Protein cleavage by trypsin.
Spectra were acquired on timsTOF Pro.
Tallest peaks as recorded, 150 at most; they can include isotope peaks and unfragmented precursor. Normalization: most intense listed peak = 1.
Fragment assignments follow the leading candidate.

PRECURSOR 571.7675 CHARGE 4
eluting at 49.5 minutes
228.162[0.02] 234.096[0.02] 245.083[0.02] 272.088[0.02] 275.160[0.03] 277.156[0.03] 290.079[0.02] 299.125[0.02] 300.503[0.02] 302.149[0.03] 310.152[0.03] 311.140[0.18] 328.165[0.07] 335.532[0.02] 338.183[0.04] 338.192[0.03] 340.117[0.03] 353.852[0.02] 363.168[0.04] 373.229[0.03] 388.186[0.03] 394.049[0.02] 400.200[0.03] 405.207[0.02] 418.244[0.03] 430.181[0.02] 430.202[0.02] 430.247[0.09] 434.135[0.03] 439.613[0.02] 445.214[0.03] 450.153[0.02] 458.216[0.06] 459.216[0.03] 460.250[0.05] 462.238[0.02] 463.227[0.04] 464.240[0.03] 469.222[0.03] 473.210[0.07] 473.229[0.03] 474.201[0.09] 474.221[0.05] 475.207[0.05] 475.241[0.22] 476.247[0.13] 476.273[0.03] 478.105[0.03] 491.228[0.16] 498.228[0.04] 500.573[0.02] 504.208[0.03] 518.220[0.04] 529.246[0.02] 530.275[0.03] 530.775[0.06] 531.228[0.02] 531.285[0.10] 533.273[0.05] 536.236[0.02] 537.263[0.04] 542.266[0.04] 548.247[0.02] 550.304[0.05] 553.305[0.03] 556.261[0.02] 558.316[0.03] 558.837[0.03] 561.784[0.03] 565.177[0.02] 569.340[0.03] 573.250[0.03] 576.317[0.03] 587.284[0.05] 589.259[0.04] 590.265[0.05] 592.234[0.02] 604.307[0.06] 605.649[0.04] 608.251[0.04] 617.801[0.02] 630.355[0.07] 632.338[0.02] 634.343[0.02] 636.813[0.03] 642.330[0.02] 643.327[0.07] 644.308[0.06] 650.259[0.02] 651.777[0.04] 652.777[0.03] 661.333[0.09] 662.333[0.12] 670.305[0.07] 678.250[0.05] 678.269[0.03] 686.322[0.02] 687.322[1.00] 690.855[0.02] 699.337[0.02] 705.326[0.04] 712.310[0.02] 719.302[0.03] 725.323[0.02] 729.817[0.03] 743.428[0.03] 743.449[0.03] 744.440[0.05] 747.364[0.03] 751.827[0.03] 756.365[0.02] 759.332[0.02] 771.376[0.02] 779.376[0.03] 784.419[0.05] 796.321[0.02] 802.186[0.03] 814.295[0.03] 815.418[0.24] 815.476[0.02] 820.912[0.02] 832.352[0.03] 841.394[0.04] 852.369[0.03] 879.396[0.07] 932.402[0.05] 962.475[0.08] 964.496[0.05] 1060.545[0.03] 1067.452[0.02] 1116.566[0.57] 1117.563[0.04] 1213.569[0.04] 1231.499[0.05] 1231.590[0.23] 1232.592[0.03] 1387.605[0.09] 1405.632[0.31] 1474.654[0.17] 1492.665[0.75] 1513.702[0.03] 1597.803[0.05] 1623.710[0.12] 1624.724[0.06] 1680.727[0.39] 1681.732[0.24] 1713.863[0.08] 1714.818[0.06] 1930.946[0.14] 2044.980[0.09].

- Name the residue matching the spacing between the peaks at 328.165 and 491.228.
  They sit 163.063 apart, and that matches tyrosine (Y) (residue mass 163.063).

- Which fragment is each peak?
  338.183 [y2 +YR], 475.241 [y3 +H], 590.265 [y4 +D], 687.322 [y5 +P], 815.418 [y6 +K], 962.475 [y7 +F], 530.275 [y8++ +P], 353.852 [y8+++], 1116.566 [y9 +G], 1231.590 [y10 +D], 1405.632 [y11 +C(+71.04)], 469.222 [y11+++], 1492.665 [y12 +S], 498.228 [y12+++], 1623.710 [y13 +M], 1680.727 [y14 +G], 328.165 [b3 +QAQ], 491.228 [b4 +Y], 604.307 [b5 +L], 661.333 [b6 +G], 879.396 [b8 +MS], 458.216 [y3-NH3], 670.305 [y5-NH3], 473.229 [y7-NH3++], 1213.569 [y10-H2O], 1387.605 [y11-H2O], 1474.654 [y12-H2O], 832.352 [y14-NH3++], 310.152 [b3-H2O], 311.140 [b3-NH3], 473.210 [b4-H2O], 474.201 [b4-NH3], 587.284 [b5-NH3], 643.327 [b6-H2O], 644.308 [b6-NH3], 463.227 [a4], 576.317 [a5], 277.156 [int. YL], 290.079 [int. C(+71.04)D], 302.149 [int. GPF], 363.168 [int. AQY], 430.247 [int. GPFK], 434.135 [int. SC(+71.04)DG], 462.238 [int. QYLG], 459.216 [y3-NH3 isotope], 475.207 [b4-NH3 isotope], 476.247 [y3 isotope], 1117.563 [y9 isotope], 1232.592 [y10 isotope], 1624.724 [y13 isotope], 1681.732 [y14 isotope]

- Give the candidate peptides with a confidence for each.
  QAQYLGMSC(+71.04)DGPFKPDHYR
ID confidence: 99%